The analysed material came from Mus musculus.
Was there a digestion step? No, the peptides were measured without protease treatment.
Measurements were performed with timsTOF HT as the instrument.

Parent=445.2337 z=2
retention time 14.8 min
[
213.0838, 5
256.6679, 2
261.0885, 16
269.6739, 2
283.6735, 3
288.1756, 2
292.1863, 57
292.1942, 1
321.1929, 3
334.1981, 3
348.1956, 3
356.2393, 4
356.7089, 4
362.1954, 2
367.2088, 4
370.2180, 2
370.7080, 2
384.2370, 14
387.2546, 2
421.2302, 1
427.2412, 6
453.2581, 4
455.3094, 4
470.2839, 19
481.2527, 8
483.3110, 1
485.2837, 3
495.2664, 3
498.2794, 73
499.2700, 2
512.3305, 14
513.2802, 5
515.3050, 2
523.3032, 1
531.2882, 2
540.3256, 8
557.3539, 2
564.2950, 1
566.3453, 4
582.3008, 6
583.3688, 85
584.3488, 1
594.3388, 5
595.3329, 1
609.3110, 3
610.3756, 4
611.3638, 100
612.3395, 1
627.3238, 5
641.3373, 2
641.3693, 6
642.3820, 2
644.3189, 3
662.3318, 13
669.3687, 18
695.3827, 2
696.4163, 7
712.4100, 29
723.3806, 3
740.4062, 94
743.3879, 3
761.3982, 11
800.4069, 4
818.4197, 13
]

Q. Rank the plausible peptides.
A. AGVRNIEM, 99%

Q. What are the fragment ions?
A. 261.0885 -> y2-H2O; 356.2393 -> a4; 362.1954 -> b7-NH3++; 367.2088 -> b4-NH3; 370.2180 -> internal VRN; 370.7080 -> b7++; 384.2370 -> b4; 427.2412 -> internal GVRN; 470.2839 -> a5; 481.2527 -> b5-NH3; 498.2794 -> b5; 513.2802 -> internal RNIE; 583.3688 -> a6; 594.3388 -> b6-NH3; 611.3638 -> b6; 644.3189 -> y5-H2O; 662.3318 -> y5; 712.4100 -> a7; 723.3806 -> b7-NH3; 740.4062 -> b7; 743.3879 -> y6-H2O; 761.3982 -> y6; 800.4069 -> y7-H2O; 818.4197 -> y7

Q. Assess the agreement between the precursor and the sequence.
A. The theoretical m/z is 445.2316, which gives an error of +4.6 ppm.

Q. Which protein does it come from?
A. Uridine phosphorylase 1 (Upp1, P52624), residues 243 to 250; it is shared, with other genes numbering 1.

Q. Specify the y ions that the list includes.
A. y5, y6 and y7.

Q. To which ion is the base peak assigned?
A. m/z 611.3638 is assigned as b6, that is, the first 6 residues (AGVRNI), charge 1+.